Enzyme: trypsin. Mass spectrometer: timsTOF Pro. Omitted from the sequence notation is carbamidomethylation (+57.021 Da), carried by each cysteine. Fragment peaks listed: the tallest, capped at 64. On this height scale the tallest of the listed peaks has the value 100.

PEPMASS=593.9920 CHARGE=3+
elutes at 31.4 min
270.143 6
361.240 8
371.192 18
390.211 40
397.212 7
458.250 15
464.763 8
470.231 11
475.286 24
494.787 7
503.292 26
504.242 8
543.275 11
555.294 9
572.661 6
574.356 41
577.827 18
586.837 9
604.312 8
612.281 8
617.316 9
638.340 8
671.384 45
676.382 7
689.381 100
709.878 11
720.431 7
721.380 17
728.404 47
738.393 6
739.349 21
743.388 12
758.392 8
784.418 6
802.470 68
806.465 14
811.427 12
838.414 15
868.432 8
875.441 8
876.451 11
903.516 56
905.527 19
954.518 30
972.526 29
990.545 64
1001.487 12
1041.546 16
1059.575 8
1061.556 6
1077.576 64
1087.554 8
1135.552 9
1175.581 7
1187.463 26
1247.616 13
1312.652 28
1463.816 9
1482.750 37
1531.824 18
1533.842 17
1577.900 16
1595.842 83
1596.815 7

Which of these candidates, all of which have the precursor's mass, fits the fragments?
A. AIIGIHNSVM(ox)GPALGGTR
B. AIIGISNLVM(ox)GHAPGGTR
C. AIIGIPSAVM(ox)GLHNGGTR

Option A, AIIGIHNSVM(ox)GPALGGTR.

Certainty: 99%
Peak labels: 390.211 y4 | 503.292 y5 | 555.294 b11(2+) | 572.661 precursor-64(3+) | 671.384 y7 | 728.404 y8 | 806.465 b8 | 875.441 y9 | 905.527 b9 | 1061.556 y11 | 1175.581 y12 | 1312.652 y13 | 1482.750 y15 | 1595.842 y16